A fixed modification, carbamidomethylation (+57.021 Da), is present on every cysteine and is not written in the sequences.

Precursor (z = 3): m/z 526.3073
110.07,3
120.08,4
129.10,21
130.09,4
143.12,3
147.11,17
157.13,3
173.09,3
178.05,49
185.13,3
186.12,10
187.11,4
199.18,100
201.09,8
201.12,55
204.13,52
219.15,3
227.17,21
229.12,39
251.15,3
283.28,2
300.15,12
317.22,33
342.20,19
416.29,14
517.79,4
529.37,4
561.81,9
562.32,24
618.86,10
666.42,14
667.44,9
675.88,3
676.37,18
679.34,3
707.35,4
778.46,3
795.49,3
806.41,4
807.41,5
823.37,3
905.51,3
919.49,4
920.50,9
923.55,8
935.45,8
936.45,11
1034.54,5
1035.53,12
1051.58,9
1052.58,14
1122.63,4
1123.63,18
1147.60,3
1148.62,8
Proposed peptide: LLDLAEQQHLVLGK (prob. 0.99)
Modified residues: none
Formula: C71H121N19O21
Theoretical neutral mass: 1575.8984 Da
Mass error: +1.0 ppm
Intensity explained: 66%
Source protein: RNA helicase (RAM_05630, A0A9R0NS15)
Position in protein: 204-217
Taxon: Amycolatopsis mediterranei
Observed mass: 1575.900 Da
Peak labels: y1 = 147.11, y2 = 204.13, y3 = 317.22, y4 = 416.29, y5 = 529.37, y6 = 666.42, y9 = 1051.58, y10 = 1122.63, y10^2 = 561.81, y12^2 = 675.88, b2 = 227.17, b3 = 342.20, y1-H2O = 129.10, y1-NH3 = 130.09, y2-H2O = 186.12, y2-NH3 = 187.11, y8-NH3 = 905.51, y9-NH3^2 = 517.79, a2 = 199.18, internal LA-CO = 157.13, internal AE-CO = 173.09, internal LA = 185.13, internal AE = 201.09, internal LD-CO = 201.12, internal LD = 229.12, internal HL = 251.15, internal DLA = 300.15, immonium H = 110.07

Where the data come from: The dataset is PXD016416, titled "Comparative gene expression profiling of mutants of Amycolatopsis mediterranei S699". organism=Amycolatopsis mediterranei S699. The sample: material: cells. The digest was prepared with trypsin. For these measurements the instrument was Q Exactive.